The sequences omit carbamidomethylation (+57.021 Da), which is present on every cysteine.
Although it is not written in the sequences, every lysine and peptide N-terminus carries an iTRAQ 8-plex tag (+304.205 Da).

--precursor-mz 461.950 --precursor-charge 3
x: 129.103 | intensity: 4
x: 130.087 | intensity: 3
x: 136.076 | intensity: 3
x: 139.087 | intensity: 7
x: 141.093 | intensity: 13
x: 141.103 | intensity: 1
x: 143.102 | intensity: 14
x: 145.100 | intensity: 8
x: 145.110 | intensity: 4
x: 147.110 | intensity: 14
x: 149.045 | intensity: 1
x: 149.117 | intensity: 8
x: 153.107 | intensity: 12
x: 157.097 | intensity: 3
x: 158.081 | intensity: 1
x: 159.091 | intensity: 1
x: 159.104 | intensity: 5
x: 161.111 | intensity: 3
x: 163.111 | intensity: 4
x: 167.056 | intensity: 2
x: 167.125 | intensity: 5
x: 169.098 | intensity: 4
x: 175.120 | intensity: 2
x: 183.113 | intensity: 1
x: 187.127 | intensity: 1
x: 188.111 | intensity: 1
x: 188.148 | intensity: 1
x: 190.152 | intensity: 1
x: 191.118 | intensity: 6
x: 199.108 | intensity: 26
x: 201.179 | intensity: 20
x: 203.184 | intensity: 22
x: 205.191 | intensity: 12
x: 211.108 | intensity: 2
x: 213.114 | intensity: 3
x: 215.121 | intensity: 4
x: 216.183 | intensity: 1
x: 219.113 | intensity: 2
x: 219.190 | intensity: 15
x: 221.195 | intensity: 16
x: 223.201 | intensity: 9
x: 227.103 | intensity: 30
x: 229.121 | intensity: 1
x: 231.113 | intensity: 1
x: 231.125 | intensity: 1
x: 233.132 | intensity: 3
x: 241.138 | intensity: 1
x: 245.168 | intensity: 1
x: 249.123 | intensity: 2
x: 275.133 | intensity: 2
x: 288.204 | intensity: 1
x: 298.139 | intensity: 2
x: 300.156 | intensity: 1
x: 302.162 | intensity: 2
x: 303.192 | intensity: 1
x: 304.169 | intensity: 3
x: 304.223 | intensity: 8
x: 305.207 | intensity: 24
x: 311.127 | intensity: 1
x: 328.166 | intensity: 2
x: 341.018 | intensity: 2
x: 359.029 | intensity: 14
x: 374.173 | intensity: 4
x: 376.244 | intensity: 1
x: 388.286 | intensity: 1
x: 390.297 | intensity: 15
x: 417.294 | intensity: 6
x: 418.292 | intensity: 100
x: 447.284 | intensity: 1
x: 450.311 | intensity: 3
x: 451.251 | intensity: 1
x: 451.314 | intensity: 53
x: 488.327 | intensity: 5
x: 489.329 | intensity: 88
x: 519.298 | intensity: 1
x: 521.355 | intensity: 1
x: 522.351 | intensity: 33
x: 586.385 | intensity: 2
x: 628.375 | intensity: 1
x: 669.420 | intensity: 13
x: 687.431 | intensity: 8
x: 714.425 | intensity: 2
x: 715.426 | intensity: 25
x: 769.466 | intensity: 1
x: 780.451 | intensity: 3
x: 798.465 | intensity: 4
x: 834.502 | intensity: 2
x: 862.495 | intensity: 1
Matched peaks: 451.31 [y1 +K], 522.35 [y2 +A], 669.42 [y3 +F], 798.47 [y4 +E], 418.29 [b1 +L], 489.33 [b2 +A], 586.39 [b3 +P], 715.43 [b4 +E], 862.50 [b5 +F], 780.45 [y4-H2O], 390.30 [a1], 687.43 [a4], 834.50 [a5], 141.10 [internal AP-CO], 169.10 [internal AP], 191.12 [internal FA-CO], 199.11 [internal PE-CO], 219.11 [internal FA], 227.10 [internal PE], 298.14 [internal APE]
Best candidate: LAPEFAK (confident, 99%)
Modifications: only the fixed ones
Molecular formula: C51[13C]14H106N14[15N]2O16
Calculated monoisotopic mass: 1382.8383 Da
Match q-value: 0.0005
Observed mass: 1382.828 Da
Residues the ladder does not order: none

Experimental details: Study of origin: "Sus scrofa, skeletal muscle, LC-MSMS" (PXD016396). The sample was taken from Sus scrofa domesticus. Sample conditions: run type: fraction series; strain: Duroc x Landrace x Large White crossbred; material: longissimus dorsi skeletal muscle; multiplexed diets: control (1.31% lysine), lysine deficiency (0.83% lysine), lysine rescue, pooled reference; fraction: 14. Protein cleavage by trypsin. The instrument was Orbitrap Fusion, and the fragmentation method was HCD.